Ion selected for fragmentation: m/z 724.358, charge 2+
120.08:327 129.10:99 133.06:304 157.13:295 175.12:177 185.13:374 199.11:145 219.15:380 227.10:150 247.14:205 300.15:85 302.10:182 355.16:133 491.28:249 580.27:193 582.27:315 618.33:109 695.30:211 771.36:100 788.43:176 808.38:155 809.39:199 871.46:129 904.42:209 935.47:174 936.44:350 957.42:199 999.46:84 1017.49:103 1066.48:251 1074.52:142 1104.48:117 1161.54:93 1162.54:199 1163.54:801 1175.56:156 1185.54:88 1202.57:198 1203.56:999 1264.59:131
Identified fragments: y1 (175.12); y4 (580.27); y5 (695.30); y6 (808.38); y7 (936.44); y9 (1162.54); b2 (185.13); a2 (157.13); int PEQ (355.16); immonium F (120.08)
Candidates:
1) ALTPEQLDEFER (0.99)
Calculated mass: 1446.6991 Da
Explained intensity: 27%
Bonds covered: 7 of 11
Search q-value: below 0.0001
Source protein: DNA-directed RNA polymerase (SMACR_01041, A0A8S8ZUZ9)
Protein's organism: Sordaria macrospora
Order taken from the database: A1-L2, P4-E5, E9-E11

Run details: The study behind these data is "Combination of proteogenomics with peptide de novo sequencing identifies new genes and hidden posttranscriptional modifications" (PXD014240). The sample material stems from Sordaria macrospora. Sample conditions: strain: R19027 (wild type); genotype: wild type; genome: PRJNA391581; material: mycelium; time: 7 days; medium: BMM liquid medium; method: trypsin digestion, pH 8. Digestion: trypsin.